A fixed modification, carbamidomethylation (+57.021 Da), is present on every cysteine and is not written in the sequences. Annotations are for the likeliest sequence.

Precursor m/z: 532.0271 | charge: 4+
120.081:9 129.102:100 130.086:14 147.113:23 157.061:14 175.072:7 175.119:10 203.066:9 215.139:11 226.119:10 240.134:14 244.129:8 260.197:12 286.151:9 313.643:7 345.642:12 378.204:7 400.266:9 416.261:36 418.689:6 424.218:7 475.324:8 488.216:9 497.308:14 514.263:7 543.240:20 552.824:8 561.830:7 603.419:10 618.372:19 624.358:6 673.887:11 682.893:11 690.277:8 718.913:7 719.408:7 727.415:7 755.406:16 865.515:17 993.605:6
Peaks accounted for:
m/z 147.113: y1
m/z 260.197: y2
m/z 475.324: y4
m/z 603.419: y5
m/z 865.515: y7
m/z 993.605: y8
m/z 497.308: y8++
m/z 561.830: y9++
m/z 618.372: y10++
m/z 682.893: y11++
m/z 203.066: b2
m/z 543.240: b5
m/z 690.277: b6
m/z 345.642: b6++
m/z 129.102: y1-H2O
m/z 130.086: y1-NH3
m/z 552.824: y9-H2O++
m/z 673.887: y11-H2O++
m/z 175.072: a2
m/z 244.129: internal DK
m/z 488.216: internal KPDM(ox)
m/z 120.081: imm. F
Ranking:
1) SDKPDM(ox)AEIEKFDKSKLK (0.99)
PTMs: oxidation on M6
Chemical formula: C92H153N23O32S
Monoisotopic mass: 2124.0773 Da
Backbone bonds with an ion: 12 of 17
From protein: Thymosin beta-4 (TMSB4X, P62328)
Observed mass: 2124.079 Da

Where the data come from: The origin of the sample is Homo sapiens. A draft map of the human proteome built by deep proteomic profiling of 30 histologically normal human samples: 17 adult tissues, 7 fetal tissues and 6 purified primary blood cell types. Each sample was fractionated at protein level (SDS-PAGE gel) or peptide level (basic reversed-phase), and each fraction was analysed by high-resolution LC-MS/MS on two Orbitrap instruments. The sample: clinical group: histologically normal; time: fetal; material: heart; extract: basic reversed-phase peptide fractionation; method: basic reversed-phase fractionation, LTQ Orbitrap Elite; fraction: 22. For digestion, trypsin was used. Fragmentation was done with HCD.